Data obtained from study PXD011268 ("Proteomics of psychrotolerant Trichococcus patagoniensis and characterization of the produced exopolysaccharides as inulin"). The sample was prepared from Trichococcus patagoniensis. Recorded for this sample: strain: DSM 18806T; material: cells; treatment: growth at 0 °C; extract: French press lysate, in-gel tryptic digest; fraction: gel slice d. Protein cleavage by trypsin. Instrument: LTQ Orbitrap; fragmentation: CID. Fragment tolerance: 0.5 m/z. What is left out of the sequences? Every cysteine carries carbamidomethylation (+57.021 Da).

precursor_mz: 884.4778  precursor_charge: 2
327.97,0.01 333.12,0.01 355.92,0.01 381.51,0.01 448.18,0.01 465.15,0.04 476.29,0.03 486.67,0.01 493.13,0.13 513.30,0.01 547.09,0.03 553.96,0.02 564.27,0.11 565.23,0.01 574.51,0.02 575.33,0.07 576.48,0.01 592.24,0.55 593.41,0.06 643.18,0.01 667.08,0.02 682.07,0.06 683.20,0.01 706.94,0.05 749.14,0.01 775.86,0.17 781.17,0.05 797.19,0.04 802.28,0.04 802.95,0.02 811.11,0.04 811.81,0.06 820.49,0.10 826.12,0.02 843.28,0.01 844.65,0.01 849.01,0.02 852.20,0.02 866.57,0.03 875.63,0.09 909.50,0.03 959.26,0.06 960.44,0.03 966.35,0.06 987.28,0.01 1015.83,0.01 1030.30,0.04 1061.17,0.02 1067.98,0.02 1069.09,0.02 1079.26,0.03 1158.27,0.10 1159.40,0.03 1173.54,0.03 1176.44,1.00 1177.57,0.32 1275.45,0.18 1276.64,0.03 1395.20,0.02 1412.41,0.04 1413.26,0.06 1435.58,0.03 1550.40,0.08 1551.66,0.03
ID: AGNIHVPIGKVSFDDAK (99%)
PTMs: none
Elemental formula: C79H126N22O24
Matched intensity: 78%
Backbone bonds with an ion: 11 of 16
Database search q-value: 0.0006
Precursor neutral mass: 1766.941 Da
Stretches of unproven order: A1-G2, N3-I4, G9-K10, F13-D14, A16-K17
Annotated peaks:
a5 465.15
b5 493.13
a6 564.27
b6 592.24
b6 M+1 593.41
y6 682.07
y6 M+1 683.20
y13(2+) 706.94
b15(2+) 775.86
y7 781.17
b8 802.28
y15(2+) 820.49
p-18(2+) 875.63
y9 966.35
y10 1079.26
y11-18 1158.27
b12 1173.54
y11 1176.44
y11 M+1 1177.57
y12 1275.45
y12 M+1 1276.64
y13 1412.41
b14 1435.58
b15 1550.40